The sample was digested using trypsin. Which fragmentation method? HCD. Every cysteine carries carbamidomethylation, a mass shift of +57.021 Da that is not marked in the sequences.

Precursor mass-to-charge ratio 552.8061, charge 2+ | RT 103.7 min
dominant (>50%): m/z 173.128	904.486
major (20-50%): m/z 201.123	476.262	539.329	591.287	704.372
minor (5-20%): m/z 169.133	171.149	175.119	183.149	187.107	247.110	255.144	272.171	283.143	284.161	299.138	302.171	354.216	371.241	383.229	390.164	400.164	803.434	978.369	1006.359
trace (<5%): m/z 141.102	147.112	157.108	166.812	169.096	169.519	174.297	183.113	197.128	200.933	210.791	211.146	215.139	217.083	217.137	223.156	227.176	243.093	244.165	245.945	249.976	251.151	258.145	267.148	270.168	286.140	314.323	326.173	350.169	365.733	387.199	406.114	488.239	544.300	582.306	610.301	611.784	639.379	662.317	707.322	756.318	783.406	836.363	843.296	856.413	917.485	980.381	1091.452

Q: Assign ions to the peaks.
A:
  175.119 y(1)
  272.171 y(2)
  476.262 y(4)
  591.287 y(5)
  704.372 y(6)
  803.434 y(7)
  904.486 y(8)
  201.123 b(2)
  302.171 b(3)
  157.108 y(1)-H2O
  255.144 y(2)-NH3
  183.113 b(2)-H2O
  284.161 b(3)-H2O
  383.229 b(4)-H2O
  173.128 a(2)
  286.140 int LDG

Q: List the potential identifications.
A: {"TVTVLDGFPR": "99%"}

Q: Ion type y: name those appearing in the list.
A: y1, y2, y4, y5, y6, y7 and y8.